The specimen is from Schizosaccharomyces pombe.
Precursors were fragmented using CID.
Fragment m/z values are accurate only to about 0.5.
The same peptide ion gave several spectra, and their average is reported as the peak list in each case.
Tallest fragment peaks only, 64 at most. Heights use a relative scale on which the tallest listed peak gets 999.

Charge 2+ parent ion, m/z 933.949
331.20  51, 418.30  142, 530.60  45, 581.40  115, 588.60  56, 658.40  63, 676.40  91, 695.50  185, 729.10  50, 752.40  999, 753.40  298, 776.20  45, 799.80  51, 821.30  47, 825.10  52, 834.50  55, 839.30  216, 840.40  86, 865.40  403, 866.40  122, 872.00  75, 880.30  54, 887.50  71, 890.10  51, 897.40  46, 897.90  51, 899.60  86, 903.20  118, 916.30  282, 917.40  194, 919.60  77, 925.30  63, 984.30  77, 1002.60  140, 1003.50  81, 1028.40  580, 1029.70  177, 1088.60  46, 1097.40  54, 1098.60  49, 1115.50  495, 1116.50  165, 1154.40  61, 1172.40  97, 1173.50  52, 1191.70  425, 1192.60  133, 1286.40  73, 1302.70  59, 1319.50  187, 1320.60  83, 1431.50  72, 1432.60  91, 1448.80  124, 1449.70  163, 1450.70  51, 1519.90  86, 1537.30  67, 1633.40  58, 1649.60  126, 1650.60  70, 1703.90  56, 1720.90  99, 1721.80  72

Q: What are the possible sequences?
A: FAAEEQYYLGNYSLAK
Conf.: 99%
Also possible: none

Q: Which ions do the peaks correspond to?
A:
- y7, 752.40
- y9, 1028.40
- b9, 1115.50
- y10, 1191.70
- y8, 865.40
- y7 isotope, 753.40
- b7, 839.30
- y11, 1319.50
- y6, 695.50
- b9 isotope, 1116.50
- b12, 1449.70
- y4, 418.30
- b8, 1002.60
- y10 isotope, 1192.60
- b14, 1649.60
- y12, 1448.80
- y8 isotope, 866.40
- y5, 581.40
- b15, 1720.90
- b10, 1172.40
- b12-NH3, 1432.60
- b6, 676.40
- b7 isotope, 840.40
- y11 isotope, 1320.60
- b8 isotope, 1003.50
- b8-H2O, 984.30
- b11, 1286.40
- b15 isotope, 1721.80
- b14 isotope, 1650.60
- b6-H2O, 658.40
- b10-H2O, 1154.40
- y11-NH3, 1302.70
- b15-NH3, 1703.90
- b9-H2O, 1097.40
- y14++, 825.10
- b12 isotope, 1450.70
- y3, 331.20
- b7-H2O, 821.30

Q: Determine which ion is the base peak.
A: You are looking at y7 at m/z 752.40, which corresponds to the last 7 residues (GNYSLAK), charge 1+.

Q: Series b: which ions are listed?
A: b6, b7, b8, b9, b10, b11, b12, b14 and b15.

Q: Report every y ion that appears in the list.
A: y3, y4, y5, y6, y7, y8, y9, y10, y11, y12 and y14.